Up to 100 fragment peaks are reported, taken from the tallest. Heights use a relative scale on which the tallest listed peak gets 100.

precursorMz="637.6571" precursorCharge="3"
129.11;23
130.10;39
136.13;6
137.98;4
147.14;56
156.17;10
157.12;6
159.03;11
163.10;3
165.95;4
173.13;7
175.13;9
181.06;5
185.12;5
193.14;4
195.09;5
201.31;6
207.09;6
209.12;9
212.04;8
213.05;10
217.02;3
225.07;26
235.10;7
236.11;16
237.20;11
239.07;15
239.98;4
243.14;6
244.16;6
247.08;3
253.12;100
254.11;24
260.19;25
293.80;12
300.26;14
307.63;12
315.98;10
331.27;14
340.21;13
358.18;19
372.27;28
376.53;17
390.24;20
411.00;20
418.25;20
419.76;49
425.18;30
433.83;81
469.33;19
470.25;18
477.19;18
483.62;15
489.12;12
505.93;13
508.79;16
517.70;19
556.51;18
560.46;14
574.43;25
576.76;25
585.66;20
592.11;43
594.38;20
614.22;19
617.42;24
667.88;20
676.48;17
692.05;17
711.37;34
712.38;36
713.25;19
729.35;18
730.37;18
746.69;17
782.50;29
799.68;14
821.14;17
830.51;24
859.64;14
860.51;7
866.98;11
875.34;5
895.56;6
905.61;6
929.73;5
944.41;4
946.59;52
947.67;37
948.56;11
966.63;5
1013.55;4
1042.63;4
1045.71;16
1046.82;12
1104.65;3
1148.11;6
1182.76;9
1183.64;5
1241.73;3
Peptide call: DHHTTHHVSIEGAASAIK - firm
Molecular formula: C81H127N27O27 | Monoisotopic mass: 1909.9395 Da | Error: +5.2 ppm | Intensity explained: 45% | Cleavages seen: 12 of 17 | Order taken from the database: D1-H2, T4-H6, I10-E11
Peak identities:
  253.12 b2
  433.83 b7^2
  147.14 y1
  946.59 y10
  592.11 y12^2
  130.10 y1-17
  947.67 y10+i
  711.37 y14^2 or b6-18
  225.07 a2
  574.43 b10-18^2
  260.19 y2
  617.42 y7
  129.11 y1-18
  390.24 b3
  418.25 y4
  729.35 b6
  821.14 y16-18^2
  676.48 b12^2
  1045.71 y11
  859.64 y9
  331.27 y3
  560.46 y6
  1046.82 y11+i
  1182.76 y12
  860.51 y9+i
  235.10 b2-18
  243.14 y2-17
  1183.64 y12+i

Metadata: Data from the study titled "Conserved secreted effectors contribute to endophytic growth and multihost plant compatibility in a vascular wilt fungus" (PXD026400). The sample analysed here came from Fusarium oxysporum f. sp. lycopersici 4287. Recorded for this sample: strain: 4287; extract: secreted proteins, 3 kDa cutoff concentrate, in-gel trypsin digest. Cleavage enzyme: trypsin. The instrument was LTQ Orbitrap Elite. Fragments were measured at unit resolution, so match them within 0.5 m/z.